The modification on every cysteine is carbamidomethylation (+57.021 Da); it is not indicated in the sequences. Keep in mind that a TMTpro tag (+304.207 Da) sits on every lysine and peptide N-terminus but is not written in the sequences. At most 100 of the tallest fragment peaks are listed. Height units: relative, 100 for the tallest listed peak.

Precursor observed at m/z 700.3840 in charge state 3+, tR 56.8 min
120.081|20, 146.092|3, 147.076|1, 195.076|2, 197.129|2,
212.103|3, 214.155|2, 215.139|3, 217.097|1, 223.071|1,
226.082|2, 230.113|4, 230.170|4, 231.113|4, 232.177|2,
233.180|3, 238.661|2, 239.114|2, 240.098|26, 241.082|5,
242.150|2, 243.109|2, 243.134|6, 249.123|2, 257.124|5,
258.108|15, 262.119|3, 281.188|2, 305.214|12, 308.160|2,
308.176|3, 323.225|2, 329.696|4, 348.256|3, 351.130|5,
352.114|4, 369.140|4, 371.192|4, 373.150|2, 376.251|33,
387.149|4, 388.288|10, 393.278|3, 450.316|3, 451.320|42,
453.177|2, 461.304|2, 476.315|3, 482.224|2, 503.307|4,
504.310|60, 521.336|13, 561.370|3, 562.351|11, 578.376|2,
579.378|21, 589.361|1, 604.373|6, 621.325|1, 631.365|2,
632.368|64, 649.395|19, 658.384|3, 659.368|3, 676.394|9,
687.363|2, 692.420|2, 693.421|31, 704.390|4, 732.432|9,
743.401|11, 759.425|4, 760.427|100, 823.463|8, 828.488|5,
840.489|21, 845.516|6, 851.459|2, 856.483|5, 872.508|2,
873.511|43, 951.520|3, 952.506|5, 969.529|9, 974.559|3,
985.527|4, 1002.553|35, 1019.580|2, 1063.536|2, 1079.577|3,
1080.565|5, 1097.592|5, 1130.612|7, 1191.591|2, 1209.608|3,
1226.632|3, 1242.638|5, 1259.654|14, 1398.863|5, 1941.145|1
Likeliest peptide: AQQQLEQEFNQK (firm)
Molecular formula: C79[13C]14H149N21[15N]4O29 | Error: -0.1 ppm | Backbone bonds with an ion: 11 of 11 | From protein: Rab GTPase-binding effector protein 1 (Rabep1, O35550) | Taxon: Rattus norvegicus | Observed mass: 2098.130 Da
Fragment ions: {"451.32": "y1", "579.38": "y2", "693.42": "y3", "840.49": "y4", "969.53": "y5", "1097.59": "y6", "1226.63": "y7", "376.25": "b1", "504.31": "b2", "632.37": "b3", "760.43": "b4", "873.51": "b5", "1002.55": "b6", "1130.61": "b7", "1259.65": "b8", "561.37": "y2-H2O", "562.35": "y2-NH3", "676.39": "y3-NH3", "823.46": "y4-NH3", "951.52": "y5-H2O", "952.51": "y5-NH3", "1079.58": "y6-H2O", "1080.57": "y6-NH3", "1209.61": "y7-NH3", "743.40": "b4-NH3", "856.48": "b5-NH3", "985.53": "b6-NH3", "1242.64": "b8-NH3", "348.26": "a1", "476.32": "a2", "604.37": "a3", "732.43": "a4", "845.52": "a5", "974.56": "a6", "214.16": "QL-CO internal", "215.14": "LE-CO internal", "230.11": "EQ-CO internal", "240.10": "EQ-H2O internal", "242.15": "QL internal", "243.11": "NQ internal", "243.13": "LE internal", "257.12": "QQ internal", "258.11": "EQ internal", "262.12": "FN internal", "369.14": "EQE-H2O internal", "371.19": "QLE internal", "387.15": "EQE internal", "120.08": "immonium F", "305.21": "intact tag"}

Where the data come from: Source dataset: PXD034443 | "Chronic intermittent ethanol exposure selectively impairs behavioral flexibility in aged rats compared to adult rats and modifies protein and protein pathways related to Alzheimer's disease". Sampled organism(s): Rattus norvegicus. Experimental condition: material: hippocampus; time: aged (70 weeks old at start); tmt mix: ethanol gavage and water gavage rats; fraction: 20. Cleaved with trypsin. Instrument of acquisition: Q Exactive HF.